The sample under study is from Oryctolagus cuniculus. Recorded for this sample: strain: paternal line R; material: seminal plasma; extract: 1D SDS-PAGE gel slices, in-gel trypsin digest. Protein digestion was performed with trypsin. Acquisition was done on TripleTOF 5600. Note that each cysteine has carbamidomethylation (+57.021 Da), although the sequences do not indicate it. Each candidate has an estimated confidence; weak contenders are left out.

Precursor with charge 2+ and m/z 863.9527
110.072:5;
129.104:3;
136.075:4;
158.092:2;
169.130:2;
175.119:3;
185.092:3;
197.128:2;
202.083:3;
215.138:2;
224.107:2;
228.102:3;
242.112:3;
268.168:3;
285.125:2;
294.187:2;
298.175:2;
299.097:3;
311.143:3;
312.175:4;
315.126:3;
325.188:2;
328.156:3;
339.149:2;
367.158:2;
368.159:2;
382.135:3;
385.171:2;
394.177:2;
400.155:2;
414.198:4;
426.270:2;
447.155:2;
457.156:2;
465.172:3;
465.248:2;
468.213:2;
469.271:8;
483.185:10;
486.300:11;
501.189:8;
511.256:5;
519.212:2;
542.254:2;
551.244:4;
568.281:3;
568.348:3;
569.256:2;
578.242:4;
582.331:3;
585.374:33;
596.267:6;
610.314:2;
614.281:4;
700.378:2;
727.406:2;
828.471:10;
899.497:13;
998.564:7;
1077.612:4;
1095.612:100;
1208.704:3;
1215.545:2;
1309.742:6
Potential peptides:
- DGSGTTLPVAGADVPTLR	99%
PTMs: none; Elemental formula: C73H123N21O27; Calculated monoisotopic mass: 1725.8897 Da; Intensity explained: 67%; Bond coverage: 9 of 17; Measured neutral mass: 1725.891 Da
Assigned peaks: 158.092 -> y1-NH3 | 175.119 -> y1 | 197.128 -> int(PV) | 202.083 -> int(GSG) | 215.138 -> int(TL) | 268.168 -> int(PVA) | 298.175 -> int(VPT) | 299.097 -> b4-H2O | 325.188 -> int(PVAG) | 469.271 -> y4-NH3 | 486.300 -> y4 | 501.189 -> b6-H2O | 511.256 -> int(PVAGAD) | 519.212 -> b6 | 568.348 -> y5-NH3 | 585.374 -> y5 | 614.281 -> b7-H2O | 828.471 -> y8 | 899.497 -> y9 | 998.564 -> y10 | 1077.612 -> y11-H2O | 1095.612 -> y11 | 1208.704 -> y12 | 1309.742 -> y13